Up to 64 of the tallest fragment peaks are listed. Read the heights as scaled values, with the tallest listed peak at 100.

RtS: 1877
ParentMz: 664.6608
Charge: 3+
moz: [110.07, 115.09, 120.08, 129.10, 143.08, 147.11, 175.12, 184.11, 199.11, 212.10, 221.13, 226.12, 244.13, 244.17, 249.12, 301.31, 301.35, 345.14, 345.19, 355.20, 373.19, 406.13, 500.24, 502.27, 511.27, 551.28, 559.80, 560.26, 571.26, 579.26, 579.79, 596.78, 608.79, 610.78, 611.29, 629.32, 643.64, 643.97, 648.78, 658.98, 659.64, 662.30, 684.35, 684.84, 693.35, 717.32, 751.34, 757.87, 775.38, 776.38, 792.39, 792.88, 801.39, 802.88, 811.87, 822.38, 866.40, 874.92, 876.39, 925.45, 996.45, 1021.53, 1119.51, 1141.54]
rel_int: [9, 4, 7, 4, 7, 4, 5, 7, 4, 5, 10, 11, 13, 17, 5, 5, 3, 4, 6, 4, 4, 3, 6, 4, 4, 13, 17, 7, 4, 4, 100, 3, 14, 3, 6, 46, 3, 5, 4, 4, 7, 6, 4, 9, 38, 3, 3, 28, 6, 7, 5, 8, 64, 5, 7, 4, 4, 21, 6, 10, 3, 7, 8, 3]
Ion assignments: y1 +R = 175.12, y6 = 502.27, y14²⁺ = 551.28, y15²⁺ +G = 579.79, y16²⁺ +V = 629.32, y17²⁺ +Q = 693.35, y18²⁺ +E = 757.87, y19²⁺ +S = 801.39, y20²⁺ +F = 874.92, y21²⁺ +T = 925.45, b2 +AA = 143.08, b3 +T = 244.13, b19²⁺ = 802.88, y15-NH3 = 1141.54, y17-H2O²⁺ = 684.35, y17-NH3²⁺ = 684.84, y19-H2O²⁺ = 792.39, y19-NH3²⁺ = 792.88, b3-H2O = 226.12, b4-H2O = 373.19, b7-H2O = 717.32, a2 = 115.09, precursor-NH3³⁺ = 658.98, int TF-CO = 221.13, int TF = 249.12, int SEQ = 345.14, Imm-F = 120.08
ID: AATFSEQVGGGSGGAGRGGAAAR (0.99)
Theoretical neutral mass: 1990.9569 Da; Precursor mass error: +1.8 ppm; Bonds covered: 11 of 22; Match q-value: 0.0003; Observed mass: 1990.961 Da; Cleavage: one end was not made by the enzyme; Order not shown by the fragments: G10-R17

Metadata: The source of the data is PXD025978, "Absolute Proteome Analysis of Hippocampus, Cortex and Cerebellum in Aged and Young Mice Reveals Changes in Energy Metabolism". The sample was sourced from Mus musculus. Sample details: strain: C57BL/10J; extract: SDS lysate, MED FASP LysC and trypsin digest. Proteins were digested with trypsin. Acquired on Q Exactive HF with HCD.